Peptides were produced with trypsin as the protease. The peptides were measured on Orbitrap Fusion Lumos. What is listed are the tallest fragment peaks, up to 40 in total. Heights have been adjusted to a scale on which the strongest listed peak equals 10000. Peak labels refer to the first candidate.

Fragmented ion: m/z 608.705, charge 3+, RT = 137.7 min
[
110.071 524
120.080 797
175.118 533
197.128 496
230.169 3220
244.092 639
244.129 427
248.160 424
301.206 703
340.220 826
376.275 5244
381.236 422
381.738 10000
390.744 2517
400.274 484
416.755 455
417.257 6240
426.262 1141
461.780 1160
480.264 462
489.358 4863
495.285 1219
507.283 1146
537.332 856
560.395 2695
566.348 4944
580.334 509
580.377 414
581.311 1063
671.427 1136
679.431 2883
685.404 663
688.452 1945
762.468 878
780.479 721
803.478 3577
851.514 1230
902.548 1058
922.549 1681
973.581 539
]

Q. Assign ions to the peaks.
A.
y1 +K[+229.1629]	376.28
y2 +L	489.36
y3 +A	560.40
y4 +Q	688.45
y5 +D	803.48
y6 +V	902.55
y7 +A	973.58
b1 +[+229.1629]-A	301.21
b4 +PPA	566.35
b5 +I	679.43
b6 +T	780.48
b7 +A	851.51
b8 +A	922.55
y4-NH3	671.43
int DQ	244.09
int TAA	244.13
intact tag	230.17

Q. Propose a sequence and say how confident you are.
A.
* [+229.1629]-APPAITAAVDQALK[+229.1629] (99%)

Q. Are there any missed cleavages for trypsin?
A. Missed cleavages: none.

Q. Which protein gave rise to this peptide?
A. Peroxisomal 2,4-dienoyl-CoA reductase [(3E)-enoyl-CoA-producing] (DECR2, A0ABI7WMM6), residues 89 to 102.